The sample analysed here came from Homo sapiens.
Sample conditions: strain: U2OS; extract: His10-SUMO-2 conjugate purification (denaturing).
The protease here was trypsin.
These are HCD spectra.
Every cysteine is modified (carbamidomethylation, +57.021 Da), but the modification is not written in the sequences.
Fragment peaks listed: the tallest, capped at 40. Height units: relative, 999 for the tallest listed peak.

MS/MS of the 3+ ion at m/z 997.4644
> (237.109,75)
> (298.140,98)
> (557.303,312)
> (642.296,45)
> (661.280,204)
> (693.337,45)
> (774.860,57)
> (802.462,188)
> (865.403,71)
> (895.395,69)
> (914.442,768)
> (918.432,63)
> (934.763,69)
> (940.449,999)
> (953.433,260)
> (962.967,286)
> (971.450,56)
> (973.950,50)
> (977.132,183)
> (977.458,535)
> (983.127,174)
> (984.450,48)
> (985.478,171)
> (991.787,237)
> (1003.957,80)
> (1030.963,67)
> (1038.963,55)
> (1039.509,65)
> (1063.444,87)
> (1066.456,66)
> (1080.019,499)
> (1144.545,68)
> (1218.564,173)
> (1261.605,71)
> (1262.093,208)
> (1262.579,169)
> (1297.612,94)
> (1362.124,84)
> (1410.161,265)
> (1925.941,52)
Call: [Carbamyl]-QPEASFEPHPSVTPTGYHAPMEPPTSR, probability 90%
Explained intensity: 57%
Protein match: Atrophin-1 (ATN1, P54259)
Protein's organism: Homo sapiens
Order taken from the database: P2-A4, S5-F6, P8-H9, P10-H18, P20-E22, P23-R27
Explained peaks:
> (237.109,75) (unknown)
> (298.140,98) (int. PEA)
> (557.303,312) (y5)
> (642.296,45) (unknown)
> (661.280,204) (int. PEASFE)
> (693.337,45) (unknown)
> (774.860,57) (unknown)
> (802.462,188) (unknown)
> (865.403,71) (unknown)
> (895.395,69) (unknown)
> (914.442,768) (y8)
> (918.432,63) (unknown)
> (934.763,69) (unknown)
> (940.449,999) (y26^3+)
> (953.433,260) (unknown)
> (962.967,286) (y18^2+)
> (971.450,56) (unknown)
> (973.950,50) (unknown)
> (977.132,183) (unknown)
> (977.458,535) (unknown)
> (983.127,174) (unknown)
> (984.450,48) (unknown)
> (985.478,171) (y9)
> (991.787,237) (p-NH3^3+)
> (1003.957,80) (unknown)
> (1030.963,67) (unknown)
> (1038.963,55) (b19^2+)
> (1039.509,65) (unknown)
> (1063.444,87) (unknown)
> (1066.456,66) (b9)
> (1080.019,499) (y20^2+)
> (1144.545,68) (y21^2+)
> (1218.564,173) (unknown)
> (1261.605,71) (y23^2+)
> (1262.093,208) (unknown)
> (1262.579,169) (unknown)
> (1297.612,94) (unknown)
> (1362.124,84) (unknown)
> (1410.161,265) (y26^2+)
> (1925.941,52) (unknown)